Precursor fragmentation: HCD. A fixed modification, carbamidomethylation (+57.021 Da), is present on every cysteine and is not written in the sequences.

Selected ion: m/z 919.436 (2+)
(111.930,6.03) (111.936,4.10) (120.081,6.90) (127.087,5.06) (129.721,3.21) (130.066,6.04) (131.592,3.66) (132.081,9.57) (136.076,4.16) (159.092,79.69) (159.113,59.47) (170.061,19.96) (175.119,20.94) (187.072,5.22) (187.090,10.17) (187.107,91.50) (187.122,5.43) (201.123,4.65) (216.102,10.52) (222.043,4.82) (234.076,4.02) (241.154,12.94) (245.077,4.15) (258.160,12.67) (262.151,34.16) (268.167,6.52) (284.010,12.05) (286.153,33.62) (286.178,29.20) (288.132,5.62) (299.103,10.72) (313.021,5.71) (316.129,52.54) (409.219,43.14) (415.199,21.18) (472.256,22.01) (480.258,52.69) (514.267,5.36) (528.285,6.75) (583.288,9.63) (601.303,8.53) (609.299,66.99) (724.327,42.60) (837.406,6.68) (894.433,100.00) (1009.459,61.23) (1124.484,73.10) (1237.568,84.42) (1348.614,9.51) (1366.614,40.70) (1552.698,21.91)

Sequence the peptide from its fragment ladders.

The precursor ion at m/z 919.436 carries charge 2+, so its neutral mass is 1836.857 Da.

From the C-terminus, the y series, with water plus one proton (19.018) as its origin:
y1 175.119: +156.101 = R
y2 262.151: +87.032 = S
y3 409.219: +147.068 = F
y4 480.258: +71.039 = A
y5 609.299: +129.041 = E
y6 724.327: +115.028 = D
y7 837.406: +113.079 = L/I
y8 894.433: +57.027 = G
y9 1009.459: +115.026 = D
y10 1124.484: +115.025 = D
y11 1237.568: +113.084 = L/I
y12 1366.614: +129.046 = E
y13 1552.698: +186.084 = W
From the end of the y ladder to the whole peptide (MH+): 285.17 = a gap that fits V + W (order open)

b series, N-terminal end first, starting from the mass of a proton (1.007):
b2 187.107: +186.100 = a gap that fits S + V (order open)
b3 286.178: +99.071 = V
b4 472.256: +186.078 = W
b5 601.303: +129.047 = E

What the steps support is {186.100}VWELDDGLDEAFSR; they leave the rest open. I and L are not distinguished.

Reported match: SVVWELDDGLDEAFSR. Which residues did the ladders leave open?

Gap 186.100 -> SV (186.100)
Whole peptide: calculated 1836.853 Da, measured 1836.857.

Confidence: 0.99
Peak identities:
| m/z | ion |
|---|---|
| 120.081 | imm F |
| 159.092 | imm W |
| 159.113 | a2 |
| 175.119 | y1 |
| 187.107 | b2 |
| 245.077 | internal DE |
| 258.160 | internal VW-28 |
| 262.151 | y2 |
| 268.167 | b3-18 |
| 286.153 | internal VW |
| 286.178 | b3 |
| 288.132 | internal WE-28 |
| 316.129 | internal WE |
| 409.219 | y3 |
| 415.199 | internal VWE |
| 472.256 | b4 |
| 480.258 | y4 |
| 514.267 | internal VVWE |
| 528.285 | internal VWEL |
| 583.288 | b5-18 |
| 601.303 | b5 |
| 609.299 | y5 |
| 724.327 | y6 |
| 837.406 | y7 |
| 894.433 | y8 |
| 1009.459 | y9 |
| 1124.484 | y10 |
| 1237.568 | y11 |
| 1348.614 | y12-18 |
| 1366.614 | y12 |
| 1552.698 | y13 |